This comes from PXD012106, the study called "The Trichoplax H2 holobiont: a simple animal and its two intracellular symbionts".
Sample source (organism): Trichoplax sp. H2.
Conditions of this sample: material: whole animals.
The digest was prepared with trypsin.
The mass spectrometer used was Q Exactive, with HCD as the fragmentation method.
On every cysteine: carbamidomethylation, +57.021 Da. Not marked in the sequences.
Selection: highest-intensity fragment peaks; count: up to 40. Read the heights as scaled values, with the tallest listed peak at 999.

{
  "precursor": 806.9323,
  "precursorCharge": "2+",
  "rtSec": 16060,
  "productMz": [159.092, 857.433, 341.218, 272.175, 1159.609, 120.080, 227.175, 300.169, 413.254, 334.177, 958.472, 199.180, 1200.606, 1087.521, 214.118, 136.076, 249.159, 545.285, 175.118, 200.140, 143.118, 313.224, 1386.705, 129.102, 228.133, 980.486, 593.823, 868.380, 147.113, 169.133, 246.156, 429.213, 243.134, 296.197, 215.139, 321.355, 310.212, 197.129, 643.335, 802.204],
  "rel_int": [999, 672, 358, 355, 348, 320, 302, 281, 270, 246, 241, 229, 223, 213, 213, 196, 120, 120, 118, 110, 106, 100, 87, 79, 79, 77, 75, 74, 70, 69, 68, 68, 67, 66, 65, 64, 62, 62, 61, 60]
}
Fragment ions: 175.118 -> y1; 545.285 -> y4; 857.433 -> y7; 429.213 -> y7²⁺; 958.472 -> y8; 1087.521 -> y9; 1200.606 -> y10; 1386.705 -> y11; 227.175 -> b2; 413.254 -> b3; 199.180 -> a2; 215.139 -> int. LE-CO; 243.134 -> int. LE; 272.175 -> int. LW-CO; 300.169 -> int. LW; 159.092 -> imm W
Assignment: ILWLETPTNPCLR
How sure: 0.99
Other candidates: none
Chemical formula: C73H117N19O20S
Error: +3.6 ppm
Explained intensity: 58%
Bonds covered: 7 of 12
Protein match: cystathionine gamma-lyase (TRIADDRAFT_64137, B3S3V3)
Residues: 148-160